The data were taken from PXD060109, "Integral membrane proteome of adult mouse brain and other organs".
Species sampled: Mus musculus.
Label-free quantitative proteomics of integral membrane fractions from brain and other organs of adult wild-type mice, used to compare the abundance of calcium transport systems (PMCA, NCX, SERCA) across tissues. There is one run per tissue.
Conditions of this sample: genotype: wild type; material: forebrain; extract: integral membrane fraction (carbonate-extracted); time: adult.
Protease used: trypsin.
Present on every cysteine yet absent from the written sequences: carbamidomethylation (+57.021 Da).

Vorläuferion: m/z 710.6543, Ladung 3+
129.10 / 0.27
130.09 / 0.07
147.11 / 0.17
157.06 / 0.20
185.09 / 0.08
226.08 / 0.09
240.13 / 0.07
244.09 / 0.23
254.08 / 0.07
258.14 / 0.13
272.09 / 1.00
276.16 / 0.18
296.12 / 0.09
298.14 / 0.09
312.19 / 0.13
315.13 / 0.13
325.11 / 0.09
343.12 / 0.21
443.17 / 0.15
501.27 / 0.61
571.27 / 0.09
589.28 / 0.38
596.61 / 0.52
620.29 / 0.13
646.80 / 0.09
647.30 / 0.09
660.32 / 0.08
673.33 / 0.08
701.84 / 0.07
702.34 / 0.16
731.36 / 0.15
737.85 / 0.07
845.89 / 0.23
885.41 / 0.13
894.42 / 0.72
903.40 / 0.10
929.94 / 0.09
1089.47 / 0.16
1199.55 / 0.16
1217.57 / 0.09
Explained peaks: {"y1-H2O": 129.10, "y1-NH3": 130.09, "y1": 147.11, "b2": 157.06, "internal PS": 185.09, "internal AAP": 240.13, "a3": 244.09, "b3-H2O": 254.08, "y2-H2O": 258.14, "b3": 272.09, "y2": 276.16, "a4": 315.13, "b4-H2O": 325.11, "b4": 343.12, "internal PSEE": 443.17, "y5-H2O": 571.27, "y5": 589.28, "y18+++": 620.29, "y6": 660.32, "y13++": 673.33, "y7": 731.36, "y14++": 737.85, "y16++": 845.89, "y17++": 894.42, "y9": 903.40, "y18++": 929.94, "y11": 1089.47, "y12-H2O": 1199.55, "y12": 1217.57}
Top candidate: (fo)-AGDAPSEEKKGEGDAAPSEEK - strong
PTMs: formylation on the N-terminus | Theoretical neutral mass: 2128.9397 Da | Explained intensity: 73% | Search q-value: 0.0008 | Protein match: Neuromodulin (Gap43, P06837) | Neutral mass: 2128.941 Da | Order not fixed by the main ion series: A1-G2, S6-E7, G11-E12, G13-D14, P17-E19